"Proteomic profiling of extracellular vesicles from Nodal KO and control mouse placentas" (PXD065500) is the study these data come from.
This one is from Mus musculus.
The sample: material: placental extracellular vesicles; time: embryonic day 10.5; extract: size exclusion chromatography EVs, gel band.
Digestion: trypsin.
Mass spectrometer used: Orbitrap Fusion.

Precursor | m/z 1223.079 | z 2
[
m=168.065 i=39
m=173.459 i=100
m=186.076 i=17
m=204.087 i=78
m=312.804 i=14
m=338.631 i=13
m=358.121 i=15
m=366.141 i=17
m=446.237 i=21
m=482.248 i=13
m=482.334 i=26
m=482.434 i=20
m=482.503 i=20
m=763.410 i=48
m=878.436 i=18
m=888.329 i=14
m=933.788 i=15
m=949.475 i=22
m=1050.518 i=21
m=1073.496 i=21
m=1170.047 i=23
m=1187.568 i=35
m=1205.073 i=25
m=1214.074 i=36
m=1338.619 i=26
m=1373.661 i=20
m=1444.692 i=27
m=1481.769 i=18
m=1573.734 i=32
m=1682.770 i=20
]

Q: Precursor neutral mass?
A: Applying (m/z − 1.00728) × 2 yields 2444.143 Da.

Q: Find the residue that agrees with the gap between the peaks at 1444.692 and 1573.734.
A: Observed difference: 129.042. Matching residue: glutamate (E). Residue mass: 129.043.

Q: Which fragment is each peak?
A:
ion	m/z
y4	446.237
y7	763.410
y8	878.436
y9	949.475
y10	1050.518
y19++	1073.496
y11	1187.568
parent-H2O++	1214.074
y12	1373.661
y13	1444.692
y14	1573.734

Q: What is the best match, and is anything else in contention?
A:
1) WLTEENVEAWHTAN(deam)AVFSPSR: near certain, 99%